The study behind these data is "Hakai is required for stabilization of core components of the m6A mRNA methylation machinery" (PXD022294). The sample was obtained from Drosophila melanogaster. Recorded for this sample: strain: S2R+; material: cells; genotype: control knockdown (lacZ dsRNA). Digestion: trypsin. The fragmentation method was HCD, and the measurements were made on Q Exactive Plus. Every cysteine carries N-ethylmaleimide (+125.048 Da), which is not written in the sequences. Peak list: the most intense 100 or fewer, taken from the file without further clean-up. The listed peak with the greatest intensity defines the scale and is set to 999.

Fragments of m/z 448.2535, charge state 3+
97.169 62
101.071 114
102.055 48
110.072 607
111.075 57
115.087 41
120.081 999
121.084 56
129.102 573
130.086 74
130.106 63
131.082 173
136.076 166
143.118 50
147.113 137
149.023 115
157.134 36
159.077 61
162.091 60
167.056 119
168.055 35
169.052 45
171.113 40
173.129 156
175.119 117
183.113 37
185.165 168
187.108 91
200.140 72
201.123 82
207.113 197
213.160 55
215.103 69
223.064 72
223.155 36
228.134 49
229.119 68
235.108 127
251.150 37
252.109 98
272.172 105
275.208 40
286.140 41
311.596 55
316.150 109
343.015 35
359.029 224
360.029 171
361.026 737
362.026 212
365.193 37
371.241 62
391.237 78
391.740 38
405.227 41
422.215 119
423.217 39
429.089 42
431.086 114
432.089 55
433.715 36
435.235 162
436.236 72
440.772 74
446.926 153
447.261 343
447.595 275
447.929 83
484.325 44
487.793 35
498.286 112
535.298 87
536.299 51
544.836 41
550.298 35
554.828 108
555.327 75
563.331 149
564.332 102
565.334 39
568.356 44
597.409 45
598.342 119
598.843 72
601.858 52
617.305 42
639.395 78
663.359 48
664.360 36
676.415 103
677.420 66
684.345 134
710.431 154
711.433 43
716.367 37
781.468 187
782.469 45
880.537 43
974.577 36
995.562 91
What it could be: {"FSIDVAAAGHVKK": "99%"}
Mods: none; Chemical formula: C61H99N17O17; Calculated mass: 1341.7405 Da; Error: -1.3 ppm; Cleavages seen: 10 of 12; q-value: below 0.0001
Fragment assignments: 110.072: Imm-H, 111.075: Imm-H+i, 120.081: Imm-F, 121.084: Imm-F+i, 129.102: y1-H2O, 130.086: y1-NH3, 130.106: y1-H2O+i, 147.113: y1, 207.113: a2, 235.108: b2, 275.208: y2, 286.140: int(DVA), 316.150: int(SID), 391.237: y8^2, 391.740: y8^2+i, 440.772: y9^2, 498.286: y10^2, 554.828: y11^2, 555.327: y11^2+i, 568.356: y5, 598.342: y12^2, 598.843: y12^2+i, 639.395: y6, 710.431: y7, 711.433: y7+i, 781.468: y8, 782.469: y8+i, 880.537: y9, 995.562: y10
Another precursor seems to contribute: HNIGLQLKYPR [z=3] - 175.119: y1, 252.109: b2, 272.172: y2, 365.193: b3, 422.215: b4, 435.235: y3, 535.298: b5, 563.331: y4, 663.359: b6, 676.415: y5, 974.577: y8